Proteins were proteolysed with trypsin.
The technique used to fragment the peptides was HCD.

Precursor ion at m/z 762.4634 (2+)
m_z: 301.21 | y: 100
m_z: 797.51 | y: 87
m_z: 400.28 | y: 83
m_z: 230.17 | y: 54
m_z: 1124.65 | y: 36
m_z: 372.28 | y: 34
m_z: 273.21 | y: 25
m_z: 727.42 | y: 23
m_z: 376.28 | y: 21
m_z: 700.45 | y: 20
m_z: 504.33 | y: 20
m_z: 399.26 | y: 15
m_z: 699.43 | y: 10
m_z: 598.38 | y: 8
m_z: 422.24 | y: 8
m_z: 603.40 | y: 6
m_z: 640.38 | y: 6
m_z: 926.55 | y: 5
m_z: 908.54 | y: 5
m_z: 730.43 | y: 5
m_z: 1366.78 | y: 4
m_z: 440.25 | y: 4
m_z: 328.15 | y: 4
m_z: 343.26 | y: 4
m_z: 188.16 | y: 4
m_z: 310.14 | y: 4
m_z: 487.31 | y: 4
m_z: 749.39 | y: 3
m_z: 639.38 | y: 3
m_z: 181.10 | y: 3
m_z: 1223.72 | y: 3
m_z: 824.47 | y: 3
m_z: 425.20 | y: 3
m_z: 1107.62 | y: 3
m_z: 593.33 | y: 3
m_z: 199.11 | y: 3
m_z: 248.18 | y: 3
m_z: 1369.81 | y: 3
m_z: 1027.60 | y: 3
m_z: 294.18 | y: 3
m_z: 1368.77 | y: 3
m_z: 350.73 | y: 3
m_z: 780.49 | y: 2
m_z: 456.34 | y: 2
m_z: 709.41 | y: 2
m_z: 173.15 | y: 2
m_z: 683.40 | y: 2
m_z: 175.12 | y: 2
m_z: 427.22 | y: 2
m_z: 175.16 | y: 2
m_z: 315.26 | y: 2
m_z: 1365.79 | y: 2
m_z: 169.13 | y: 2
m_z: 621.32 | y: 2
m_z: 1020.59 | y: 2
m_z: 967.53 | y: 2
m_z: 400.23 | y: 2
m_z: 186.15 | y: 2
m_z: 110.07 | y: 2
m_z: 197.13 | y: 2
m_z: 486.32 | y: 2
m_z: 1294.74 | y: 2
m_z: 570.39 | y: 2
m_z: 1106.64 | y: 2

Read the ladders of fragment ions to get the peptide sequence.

Neutral mass 1522.912 Da (precursor m/z 762.4634, 2+).

Start at 19.018 (water plus a proton) and follow the y series from the C-terminus:
y1 376.28: +357.26 = K(+229.16)
y2 504.33: +128.05 = Q
y3 603.40: +99.07 = V
y4 700.45: +97.05 = P
y5 797.51: +97.06 = P
y6 926.55: +129.04 = E
y7 1027.60: +101.05 = T
y8 1124.65: +97.05 = P
y9 1223.72: +99.07 = V
Difference between MH+ and the last y ion: 300.20 = A with the terminal +229.16

Starting from a proton (1.007), the b series reads from the N-terminus:
b1 301.21: +300.20 = A with the terminal +229.16
b2 400.28: +99.07 = V
b4 598.38: +198.10 = a gap consistent with P + T
b5 727.42: +129.04 = E
b6 824.47: +97.05 = P
b8 1020.59: +196.12 = a gap consistent with P + V
End of the b ladder to MH+ - H2O: 485.32 = a gap consistent with K(+229.16) + Q

The peptide in the match is [+229.1629]-AVPTEPPVQK[+229.1629], at 1522.912 Da by calculation.

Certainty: 99%
Peak assignments: 301.21 [b1], 797.51 [y5], 400.28 [b2], 230.17 [intact tag], 1124.65 [y8], 372.28 [a2], 273.21 [a1], 727.42 [b5], 376.28 [y1], 700.45 [y4], 504.33 [y2], 399.26 [y5 2+], 699.43 [a5], 598.38 [b4], 422.24 [int. PPVQ], 603.40 [y3], 926.55 [y6], 908.54 [y6-H2O], 328.15 [int. PTE], 310.14 [int. PTE-H2O], 487.31 [y2-NH3], 181.10 [int. PT-H2O], 1223.72 [y9], 824.47 [b6], 425.20 [int. PTEP], 1107.62 [y8-NH3], 199.11 [int. PT], 1027.60 [y7], 294.18 [int. PPV], 709.41 [b5-H2O], 427.22 [int. VPTE], 169.13 [int. VP-CO], 621.32 [int. PTEPPV], 1020.59 [b8], 197.13 [int. VP], 486.32 [y2-H2O], 1106.64 [y8-H2O]